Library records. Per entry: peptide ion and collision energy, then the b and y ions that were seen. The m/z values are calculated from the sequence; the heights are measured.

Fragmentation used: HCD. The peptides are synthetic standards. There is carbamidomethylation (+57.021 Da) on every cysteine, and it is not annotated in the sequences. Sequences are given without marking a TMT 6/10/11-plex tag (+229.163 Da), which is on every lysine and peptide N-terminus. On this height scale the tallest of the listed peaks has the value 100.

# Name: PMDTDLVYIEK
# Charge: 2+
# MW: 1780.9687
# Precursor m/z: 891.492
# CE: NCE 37
mass/charge,I,ion
789.365,100,b(5)
573.290,93,b(3)
376.276,81,y(1)
902.449,51,b(6)
781.466,50,y(4)
1001.518,50,b(7)
505.318,47,y(2)
618.402,33,y(3)
1164.581,26,b(8)
993.618,23,y(6)
458.263,21,b(2)
880.534,19,y(5)
1209.693,14,y(8)
674.338,8,b(4)
1277.665,8,b(9)
1108.645,5,y(7)
1324.720,4,y(9)
1406.708,4,b(10)
327.223,3,b(1)
1455.760,1,y(10)
//

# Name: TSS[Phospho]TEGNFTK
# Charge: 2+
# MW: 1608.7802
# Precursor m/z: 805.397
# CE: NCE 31
mass/charge,I,ion
376.276,100,y(1)
331.218,77,b(1)
795.456,61,y(5)
477.323,49,y(2)
418.250,42,b(2)
624.392,37,y(3)
1025.547,26,y(7)
924.499,22,y(6)
815.339,7,b(5)
//

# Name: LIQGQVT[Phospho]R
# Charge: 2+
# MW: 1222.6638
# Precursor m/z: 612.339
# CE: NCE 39
mass/charge,I,ion
343.254,100,b(1)
175.119,90,y(1)
769.477,58,b(5)
456.338,57,b(2)
584.397,49,b(3)
641.418,27,b(4)
868.545,13,b(6)
//

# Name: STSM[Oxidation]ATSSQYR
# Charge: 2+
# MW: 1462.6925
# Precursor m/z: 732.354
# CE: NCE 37
mass/charge,I,ion
175.119,100,y(1)
317.202,50,b(1)
640.305,50,y(5)
812.390,50,y(7)
1289.588,33,b(10)
338.182,17,y(2)
418.250,17,b(2)
505.282,17,b(3)
741.353,17,y(6)
//

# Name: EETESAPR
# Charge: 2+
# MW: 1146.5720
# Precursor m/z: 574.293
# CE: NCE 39
mass/charge,I,ion
430.241,100,y(4)
718.346,98,b(4)
805.378,92,b(5)
876.415,82,b(6)
175.119,77,y(1)
272.172,39,y(2)
359.213,39,b(1)
660.331,39,y(6)
488.255,37,b(2)
789.374,35,y(7)
559.283,27,y(5)
589.303,24,b(3)
343.209,21,y(3)
973.468,18,b(7)
//

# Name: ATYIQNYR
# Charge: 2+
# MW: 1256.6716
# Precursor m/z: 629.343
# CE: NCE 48
mass/charge,I,ion
402.255,100,b(2)
565.318,85,b(3)
175.119,83,y(1)
301.207,58,b(1)
338.182,17,y(2)
678.402,17,b(4)
452.225,9,y(3)
580.284,8,y(4)
1083.567,6,b(7)
//

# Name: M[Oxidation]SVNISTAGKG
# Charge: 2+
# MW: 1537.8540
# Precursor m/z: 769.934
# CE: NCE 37
mass/charge,I,ion
749.435,100,y(6)
976.562,56,y(8)
490.319,51,y(3)
1075.631,44,y(9)
1162.663,43,y(10)
561.356,39,y(4)
662.403,39,y(5)
862.520,33,y(7)
377.206,19,b(1)
677.349,18,b(4)
433.297,17,y(2)
464.238,11,b(2)
790.433,10,b(5)
563.306,9,b(3)
732.418,6,b(10)++
877.465,5,b(6)
978.513,3,b(7)
1049.550,3,b(8)
//